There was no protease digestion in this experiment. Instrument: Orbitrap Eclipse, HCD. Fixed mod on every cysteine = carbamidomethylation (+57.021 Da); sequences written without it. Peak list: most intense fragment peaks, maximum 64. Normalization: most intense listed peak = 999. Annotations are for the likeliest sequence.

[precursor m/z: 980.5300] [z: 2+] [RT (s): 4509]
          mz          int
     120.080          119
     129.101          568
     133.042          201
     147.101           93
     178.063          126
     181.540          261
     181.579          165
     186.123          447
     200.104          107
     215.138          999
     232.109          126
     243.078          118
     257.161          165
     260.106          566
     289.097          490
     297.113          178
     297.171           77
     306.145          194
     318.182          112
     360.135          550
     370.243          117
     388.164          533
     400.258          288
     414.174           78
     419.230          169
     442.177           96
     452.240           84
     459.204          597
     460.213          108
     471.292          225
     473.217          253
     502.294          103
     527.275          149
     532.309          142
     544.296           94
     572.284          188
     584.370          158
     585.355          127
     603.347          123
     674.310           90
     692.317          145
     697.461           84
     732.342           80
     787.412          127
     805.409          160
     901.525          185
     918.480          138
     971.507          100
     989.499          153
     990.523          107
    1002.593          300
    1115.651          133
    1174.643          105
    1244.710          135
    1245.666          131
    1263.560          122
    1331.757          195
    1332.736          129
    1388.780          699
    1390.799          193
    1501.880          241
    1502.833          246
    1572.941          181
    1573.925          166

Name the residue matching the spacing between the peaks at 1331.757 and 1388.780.
Taking the difference yields 57.023, in agreement with glycine (G), residue mass 57.021.

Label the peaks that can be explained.
F immonium (120.080), C(cam) immonium (133.042), internal GK (186.123), internal QA (200.104), y2 (215.138), a2 (232.109), internal AGK (257.161), b2 (260.106), internal CQ (289.097), internal TGF (306.145), internal GFL (318.182), internal CQA (360.135), internal LAGK (370.243), b3 (388.164), y4 (400.258), internal ITGF (419.230), b4-NH3 (442.177), b4 (459.204), y5 (471.292), internal CQAL (473.217), b5 (572.284), y6 (584.370), y7 (697.461), y10 (1002.593), y12 (1244.710), y13 (1331.757), y14 (1388.780), y15 (1501.880)

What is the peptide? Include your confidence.
1) VCQALGSEITGFLLAGKPV: confident

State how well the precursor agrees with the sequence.
Referenced to the computed m/z of 980.5322, the error is -2.3 ppm.

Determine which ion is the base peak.
m/z 215.138 is identified as y2, representing the last 2 residues (PV), charge 1+.

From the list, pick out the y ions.
y2, y4, y5, y6, y7, y10, y12, y13, y14 and y15.